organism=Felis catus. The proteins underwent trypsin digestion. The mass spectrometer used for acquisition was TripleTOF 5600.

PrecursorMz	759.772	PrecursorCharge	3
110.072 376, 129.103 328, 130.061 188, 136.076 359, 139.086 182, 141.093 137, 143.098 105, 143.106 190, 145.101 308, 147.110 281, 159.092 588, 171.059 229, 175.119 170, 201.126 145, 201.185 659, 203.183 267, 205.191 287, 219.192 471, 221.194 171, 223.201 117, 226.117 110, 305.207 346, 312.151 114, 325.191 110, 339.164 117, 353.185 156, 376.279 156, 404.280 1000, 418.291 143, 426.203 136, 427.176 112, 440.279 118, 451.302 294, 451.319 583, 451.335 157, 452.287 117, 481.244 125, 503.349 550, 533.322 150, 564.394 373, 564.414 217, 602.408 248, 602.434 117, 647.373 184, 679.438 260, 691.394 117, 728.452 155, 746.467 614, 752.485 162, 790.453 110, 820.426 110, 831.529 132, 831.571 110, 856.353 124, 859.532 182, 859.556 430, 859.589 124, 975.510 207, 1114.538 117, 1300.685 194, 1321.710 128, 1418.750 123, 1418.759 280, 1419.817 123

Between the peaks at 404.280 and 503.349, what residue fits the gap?
The interval measures 99.069 and matches valine (V), residue mass 99.068.

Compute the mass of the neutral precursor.
Taking the proton mass 1.00728 off the m/z and then multiplying by 3 gives 2276.294 Da.

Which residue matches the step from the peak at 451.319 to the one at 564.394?
That is a gap of 113.075, so it matches leucine or isoleucine (L/I) (residue mass 113.084).

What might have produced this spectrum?
* (itraq8)-VVVSGLPPSGSWQDLK(itraq8) [firm]

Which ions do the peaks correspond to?
immonium W (159.09) | PPSG internal (339.16) | a1 (376.28) | b1 (404.28) | y1 (451.32) | b2 (503.35) | y2 (564.39) | b3 (602.41) | y3 (679.44) | b5-H2O (728.45) | b5 (746.47) | y4-NH3 (790.45) | b6 (859.56) | y9 (1321.71) | y10 (1418.76)

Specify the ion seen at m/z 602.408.
m/z 602.408 is b3: the first 3 residues (VVV), charge 1+.

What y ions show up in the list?
y1, y2, y3, y9 and y10.